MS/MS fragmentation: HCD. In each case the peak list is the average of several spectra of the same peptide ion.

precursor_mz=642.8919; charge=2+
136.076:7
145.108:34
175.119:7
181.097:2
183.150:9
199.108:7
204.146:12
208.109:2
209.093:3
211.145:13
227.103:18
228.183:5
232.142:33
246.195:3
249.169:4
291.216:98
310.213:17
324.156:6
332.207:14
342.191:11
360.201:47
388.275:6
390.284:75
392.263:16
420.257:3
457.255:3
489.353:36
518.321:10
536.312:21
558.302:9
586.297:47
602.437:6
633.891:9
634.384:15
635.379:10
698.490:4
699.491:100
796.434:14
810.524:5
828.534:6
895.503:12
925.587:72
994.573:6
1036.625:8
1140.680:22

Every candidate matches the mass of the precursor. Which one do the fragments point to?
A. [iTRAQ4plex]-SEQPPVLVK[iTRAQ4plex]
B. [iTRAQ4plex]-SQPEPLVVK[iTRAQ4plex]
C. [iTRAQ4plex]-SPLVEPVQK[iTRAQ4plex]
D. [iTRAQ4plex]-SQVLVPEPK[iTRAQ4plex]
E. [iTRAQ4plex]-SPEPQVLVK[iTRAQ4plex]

[iTRAQ4plex]-SQPEPLVVK[iTRAQ4plex], option B.

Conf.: 0.99
Ion assignments: y5 699.49; y1 291.22; y2 390.28; y7 925.59; b4 586.30; b2 360.20; y3 489.35; intact tag 145.11; b1 232.14; PEPLV internal 536.31; PE internal 227.10; PLV internal 310.21; precursor-NH3 2+ 634.38; a2 332.21; b6 796.43; PL internal 211.15; a1 204.15; b7 895.50; b2-H2O 342.19; y8-H2O 2+ 518.32; PEPLVV internal 635.38; precursor-H2O 2+ 633.89; a4 558.30; PL-CO internal 183.15; y8-NH3 1036.63; PE-CO internal 199.11; y6 828.53; b8 994.57; y4 602.44; PEP internal 324.16; y6-H2O 810.52; PE-H2O internal 209.09; b3 457.26